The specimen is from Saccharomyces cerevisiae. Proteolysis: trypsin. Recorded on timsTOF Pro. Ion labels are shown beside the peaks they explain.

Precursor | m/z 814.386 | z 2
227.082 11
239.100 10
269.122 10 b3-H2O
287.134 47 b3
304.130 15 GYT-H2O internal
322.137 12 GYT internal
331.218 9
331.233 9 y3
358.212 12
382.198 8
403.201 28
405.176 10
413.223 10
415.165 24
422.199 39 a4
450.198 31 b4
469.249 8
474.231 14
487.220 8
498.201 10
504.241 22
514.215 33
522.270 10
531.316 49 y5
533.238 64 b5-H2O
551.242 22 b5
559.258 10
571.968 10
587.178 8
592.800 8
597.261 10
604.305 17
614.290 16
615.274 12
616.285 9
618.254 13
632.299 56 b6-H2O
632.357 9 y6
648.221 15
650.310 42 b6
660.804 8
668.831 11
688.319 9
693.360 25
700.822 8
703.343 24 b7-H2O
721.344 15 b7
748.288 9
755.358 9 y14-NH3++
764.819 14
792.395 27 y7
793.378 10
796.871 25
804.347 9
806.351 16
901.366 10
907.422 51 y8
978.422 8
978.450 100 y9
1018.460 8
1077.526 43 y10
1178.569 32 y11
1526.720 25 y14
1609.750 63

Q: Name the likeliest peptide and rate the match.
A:
- TQGYTVADC[+57.0215]TAEAIK, very high, 98%

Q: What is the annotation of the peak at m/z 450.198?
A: The peak at m/z 450.198 belongs to b4, i.e. the first 4 residues (TQGY), charge 1+.

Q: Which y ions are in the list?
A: y3, y5, y6, y7, y8, y9, y10, y11 and y14.

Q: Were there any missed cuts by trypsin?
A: Zero.